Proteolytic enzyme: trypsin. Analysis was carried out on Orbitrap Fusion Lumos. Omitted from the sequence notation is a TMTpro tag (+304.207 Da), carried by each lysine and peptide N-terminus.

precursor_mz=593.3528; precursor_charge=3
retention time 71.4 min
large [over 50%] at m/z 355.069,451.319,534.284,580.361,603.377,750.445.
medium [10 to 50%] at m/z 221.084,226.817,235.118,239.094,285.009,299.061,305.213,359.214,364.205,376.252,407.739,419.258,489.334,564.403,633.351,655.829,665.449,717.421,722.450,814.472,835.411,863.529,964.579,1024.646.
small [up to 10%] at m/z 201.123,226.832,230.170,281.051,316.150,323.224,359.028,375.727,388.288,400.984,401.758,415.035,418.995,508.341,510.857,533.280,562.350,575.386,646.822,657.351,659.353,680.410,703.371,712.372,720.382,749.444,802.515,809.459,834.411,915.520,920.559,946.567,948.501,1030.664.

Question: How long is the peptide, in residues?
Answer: 10 residues in total.

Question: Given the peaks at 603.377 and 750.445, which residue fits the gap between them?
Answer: The peaks are 147.068 apart, matching phenylalanine (F) with residue mass 147.068.

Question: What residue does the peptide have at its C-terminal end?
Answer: Lysine, written K.

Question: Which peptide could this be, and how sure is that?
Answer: ALNFLTPHQ[Deamidated]K (confidence 99%)

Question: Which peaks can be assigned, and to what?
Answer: 603.377 (b3) | 750.445 (b4) | 451.319 (y1) | 580.361 (y2) | 359.214 (y3++) | 814.472 (y4) | 407.739 (y4++) | 717.421 (y3) | 863.529 (b5) | 376.252 (b1) | 489.334 (b2) | 305.213 (tag ion) | 722.450 (a4) | 964.579 (b6) | 562.350 (y2-H2O) | 915.520 (y5) | 575.386 (a3) | 946.567 (b6-H2O)

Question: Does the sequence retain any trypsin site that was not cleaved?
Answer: The peptide contains none.

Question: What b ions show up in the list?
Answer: b1, b2, b3, b4, b5 and b6.

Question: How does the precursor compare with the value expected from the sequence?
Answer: Calculation gives m/z 593.3534, hence an error of -1.0 ppm.

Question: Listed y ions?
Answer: y1, y2, y3, y4 and y5.